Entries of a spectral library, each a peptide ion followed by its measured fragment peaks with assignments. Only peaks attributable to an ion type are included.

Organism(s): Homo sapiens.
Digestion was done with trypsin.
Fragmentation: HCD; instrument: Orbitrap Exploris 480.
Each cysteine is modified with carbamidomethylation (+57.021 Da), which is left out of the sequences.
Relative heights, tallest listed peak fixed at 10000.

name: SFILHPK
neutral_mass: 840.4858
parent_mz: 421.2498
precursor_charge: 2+
moz: [120.081,129.102,130.086,147.113,207.113,235.108,244.166,364.234,381.225,494.309,607.394]
rel_int: [10000,824,751,1641,4525,3154,1776,1009,677,1109,2301]
assignment: ["imm F","y1-H2O","y1-NH3","y1","a2","b2","y2","internal ILH","y3","y4","y5"]
Confidence: 99%